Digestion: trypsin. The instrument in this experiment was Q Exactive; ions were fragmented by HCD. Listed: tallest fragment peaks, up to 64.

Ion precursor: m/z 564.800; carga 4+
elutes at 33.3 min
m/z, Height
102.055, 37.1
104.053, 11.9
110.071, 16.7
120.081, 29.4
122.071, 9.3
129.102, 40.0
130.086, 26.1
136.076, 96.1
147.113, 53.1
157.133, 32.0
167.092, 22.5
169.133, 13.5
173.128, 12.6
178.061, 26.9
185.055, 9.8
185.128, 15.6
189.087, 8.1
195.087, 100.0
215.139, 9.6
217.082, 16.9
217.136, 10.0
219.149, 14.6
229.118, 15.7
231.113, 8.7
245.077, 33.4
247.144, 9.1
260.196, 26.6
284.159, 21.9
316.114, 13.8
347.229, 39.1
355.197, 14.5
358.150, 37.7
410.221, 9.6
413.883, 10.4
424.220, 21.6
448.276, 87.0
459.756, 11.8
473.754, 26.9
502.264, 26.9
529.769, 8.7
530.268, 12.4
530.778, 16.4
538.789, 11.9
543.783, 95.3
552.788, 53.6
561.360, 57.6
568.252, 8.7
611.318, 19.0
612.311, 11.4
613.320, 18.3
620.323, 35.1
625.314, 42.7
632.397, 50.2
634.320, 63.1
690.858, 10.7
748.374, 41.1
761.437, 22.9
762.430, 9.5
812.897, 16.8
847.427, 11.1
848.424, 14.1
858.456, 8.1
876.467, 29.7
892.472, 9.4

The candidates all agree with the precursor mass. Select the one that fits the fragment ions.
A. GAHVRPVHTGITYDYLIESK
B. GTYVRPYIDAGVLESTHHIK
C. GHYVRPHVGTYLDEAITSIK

Candidate C: GHYVRPHVGTYLDEAITSIK. In terms of matched b and y ions, the counts are 2 for A, 3 for B and 20 for C.

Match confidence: 99%
Peak assignments:
147.113 y1
260.196 y2
347.229 y3
448.276 y4
561.360 y5
632.397 y6
761.437 y7
876.467 y8
195.087 b2
358.150 b3
613.320 b5
847.427 b7
424.220 b7++
473.754 b8++
502.264 b9++
552.788 b10++
634.320 b11++
690.858 b12++
748.374 b13++
812.897 b14++
129.102 y1-H2O
130.086 y1-NH3
858.456 y8-H2O
543.783 b10-H2O++
625.314 b11-H2O++
167.092 a2
157.133 int AI-CO
185.128 int AI
189.087 int TS
215.139 int IT
217.082 int DE-CO
229.118 int LD
245.077 int DE
316.114 int DEA
102.055 immonium E
110.071 immonium H
136.076 immonium Y